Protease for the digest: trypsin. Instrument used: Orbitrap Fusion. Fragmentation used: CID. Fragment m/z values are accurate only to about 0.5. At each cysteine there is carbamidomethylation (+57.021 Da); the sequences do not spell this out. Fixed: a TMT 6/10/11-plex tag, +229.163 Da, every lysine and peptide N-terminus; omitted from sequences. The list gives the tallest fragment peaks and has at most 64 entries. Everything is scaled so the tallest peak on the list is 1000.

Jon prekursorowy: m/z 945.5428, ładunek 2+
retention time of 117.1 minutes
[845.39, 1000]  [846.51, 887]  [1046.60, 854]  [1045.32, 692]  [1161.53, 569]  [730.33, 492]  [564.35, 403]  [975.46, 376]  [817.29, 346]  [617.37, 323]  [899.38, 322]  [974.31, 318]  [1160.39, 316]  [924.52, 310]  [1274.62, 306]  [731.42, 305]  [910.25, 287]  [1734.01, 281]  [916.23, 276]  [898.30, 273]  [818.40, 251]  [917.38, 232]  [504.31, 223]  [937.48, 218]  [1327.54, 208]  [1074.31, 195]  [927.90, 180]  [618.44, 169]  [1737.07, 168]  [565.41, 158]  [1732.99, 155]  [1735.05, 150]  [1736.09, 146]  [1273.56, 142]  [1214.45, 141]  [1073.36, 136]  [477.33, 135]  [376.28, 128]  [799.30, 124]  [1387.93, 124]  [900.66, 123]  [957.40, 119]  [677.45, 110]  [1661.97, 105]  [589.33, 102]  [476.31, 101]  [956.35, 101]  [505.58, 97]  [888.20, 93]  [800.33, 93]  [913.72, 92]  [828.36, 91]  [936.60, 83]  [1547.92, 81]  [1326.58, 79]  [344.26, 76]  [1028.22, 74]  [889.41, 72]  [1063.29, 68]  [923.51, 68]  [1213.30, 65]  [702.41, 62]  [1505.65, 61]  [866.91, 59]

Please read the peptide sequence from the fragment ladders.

The precursor ion at m/z 945.5428 carries charge 2+, so its neutral mass is 1889.071 Da.

Beginning at water plus a proton (19.018), read the y ions from the C-terminus:
y1 376.28: +357.26 = K(+229.16)
y2 477.33: +101.05 = T
y3 564.35: +87.02 = S
y4 677.45: +113.10 = L/I
y6 845.39: +167.94 = a gap that fits A + P (order open)
y7 974.31: +128.92 = E
y8 1073.36: +99.05 = V
y9 1160.39: +87.03 = S
y10 1273.56: +113.17 = L/I
Final y -> MH+: 616.52 = an unread stretch

From a start of one proton (1.007), the b ions read from the N-terminal end:
b1 344.26: +343.25 = N with the terminal +229.16
b2 504.31: +160.05 = C(+57.02)
b3 617.37: +113.06 = L/I
b4 730.33: +112.96 = L/I
b5 817.29: +86.96 = S
b6 916.23: +98.94 = V
b7 1045.32: +129.09 = E
b9 1213.30: +167.98 = a gap that fits A + P (order open)
b10 1326.58: +113.28 = L/I
Gap between the last b ion and the whole peptide (MH+, less water): 545.49 = an unread stretch

Partial sequence: NCLLSVE<gap 167.98>LSTK. I and L are not distinguished.

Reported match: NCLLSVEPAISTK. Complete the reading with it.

167.98 Da is PA, whose residues add up to 168.090.
The peptide's calculated mass is 1889.070 Da.

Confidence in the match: secure
Interpreted peaks:
b1: 344.26
y1: 376.28
y2: 477.33
b2: 504.31
y3: 564.35
y3 iso1: 565.41
a3: 589.33
b3: 617.37
b3 iso1: 618.44
y4: 677.45
a4: 702.41
b4: 730.33
b4 iso1: 731.42
b5-H2O: 799.30
b5: 817.29
y6-NH3: 828.36
y6: 845.39
b6-H2O: 898.30
b6-NH3: 899.38
b6: 916.23
p-H2O(2+): 936.60
y7-H2O: 956.35
y7-NH3: 957.40
y7: 974.31
b7-NH3: 1028.22
b7: 1045.32
y8: 1073.36
y9: 1160.39
b9: 1213.30
y10: 1273.56
b10: 1326.58